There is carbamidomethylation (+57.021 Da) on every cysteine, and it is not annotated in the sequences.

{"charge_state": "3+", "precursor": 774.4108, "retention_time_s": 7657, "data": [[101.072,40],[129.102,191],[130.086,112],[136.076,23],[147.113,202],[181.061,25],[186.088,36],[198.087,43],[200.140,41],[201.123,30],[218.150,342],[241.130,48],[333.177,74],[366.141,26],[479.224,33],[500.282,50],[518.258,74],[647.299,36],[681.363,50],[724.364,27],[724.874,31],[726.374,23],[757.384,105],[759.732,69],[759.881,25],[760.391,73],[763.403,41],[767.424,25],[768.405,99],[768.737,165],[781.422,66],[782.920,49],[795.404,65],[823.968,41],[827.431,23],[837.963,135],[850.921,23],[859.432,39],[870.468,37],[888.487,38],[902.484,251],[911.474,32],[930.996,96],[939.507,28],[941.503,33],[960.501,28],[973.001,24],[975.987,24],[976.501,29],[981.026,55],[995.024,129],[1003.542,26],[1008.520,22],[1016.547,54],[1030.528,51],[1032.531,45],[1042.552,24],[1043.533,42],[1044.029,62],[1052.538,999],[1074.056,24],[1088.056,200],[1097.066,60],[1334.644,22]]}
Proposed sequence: TRLEQEIATYRSLLEGQDAK
Match confidence: 99%
PTMs: none; Chemical formula: C99H165N29O35; Calculated monoisotopic mass: 2320.2023 Da; Precursor mass error: +3.6 ppm; Measured neutral mass: 2320.211 Da
Peaks accounted for: b18++ = 1052.538, y2 = 218.150, b15++ = 902.484, y1 = 147.113, b19++ = 1088.056, y1-H2O = 129.102, p-NH3+++ = 768.737, b14++ = 837.963, b17++ = 995.024, y1-NH3 = 130.086, b6 = 757.384, p-H2O+++ = 768.405, b16++ = 930.996, y5 = 518.258, y3 = 333.177, y7 = 760.391, b13++ = 781.422, b18-NH3++ = 1044.029, b11++ = 681.363, b4 = 500.282, y14++ = 782.920, b2-NH3 = 241.130, y18++ = 1032.531, b18-H2O++ = 1043.533, y2-H2O = 200.140, imm(Q) = 101.072, b7 = 870.468, int GQ = 186.088, y6 = 647.299, b8 = 941.503, y16++ = 911.474, b12++ = 724.874, y2-NH3 = 201.123, y9 = 960.501, b9 = 1042.552, y17++ = 975.987, imm(Y) = 136.076, y13++ = 726.374

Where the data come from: The sample was prepared from Homo sapiens. Recorded for this sample: material: stimulated saliva; extract: LysC and trypsin digest; method: nano-LC C18 reversed phase, Q Exactive HF, top12 DDA HCD. The digest was prepared with trypsin. Fragmentation method: HCD.